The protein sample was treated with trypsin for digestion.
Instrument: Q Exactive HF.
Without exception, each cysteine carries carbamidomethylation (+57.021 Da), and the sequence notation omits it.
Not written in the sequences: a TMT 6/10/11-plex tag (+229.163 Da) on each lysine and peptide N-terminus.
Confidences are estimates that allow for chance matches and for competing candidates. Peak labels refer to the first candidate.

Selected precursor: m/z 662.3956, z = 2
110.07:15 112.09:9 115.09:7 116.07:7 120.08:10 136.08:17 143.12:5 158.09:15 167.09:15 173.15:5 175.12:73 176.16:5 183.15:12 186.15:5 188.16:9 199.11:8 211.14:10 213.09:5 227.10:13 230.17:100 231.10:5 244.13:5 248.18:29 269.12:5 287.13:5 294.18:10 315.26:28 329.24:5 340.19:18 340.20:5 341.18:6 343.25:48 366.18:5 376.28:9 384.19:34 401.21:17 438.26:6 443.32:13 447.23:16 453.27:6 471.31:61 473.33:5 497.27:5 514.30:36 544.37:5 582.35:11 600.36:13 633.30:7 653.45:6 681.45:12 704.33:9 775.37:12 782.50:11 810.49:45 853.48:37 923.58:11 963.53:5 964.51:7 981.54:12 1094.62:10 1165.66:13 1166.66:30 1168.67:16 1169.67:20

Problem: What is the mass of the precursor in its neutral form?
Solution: From (m/z − 1.00728) × 2 we get 1322.777 Da.

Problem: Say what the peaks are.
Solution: y1 (175.12), y3 (401.21), y4 (514.30), y7 (853.48), y8 (981.54), b1 (343.25), b2 (471.31), b4 (681.45), b5 (810.49), b6 (923.58), y1-NH3 (158.09), y2-NH3 (287.13), y3-NH3 (384.19), y4-NH3 (497.27), y8-H2O (963.53), y8-NH3 (964.51), a1 (315.26), a2 (443.32), a4 (653.45), a5 (782.50), int PL-CO (183.15), int PE-CO (199.11), int PL (211.14), int PE (227.10), int PLE (340.19), int PLEL (453.27), imm. R-NH3 (112.09), cleaved tag (230.17)

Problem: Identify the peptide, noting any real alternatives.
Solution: LQPLELPER (prob. 99%)

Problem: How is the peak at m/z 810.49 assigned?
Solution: Ion b5 is the peak at m/z 810.49: the first 5 residues (LQPLE), charge 1+.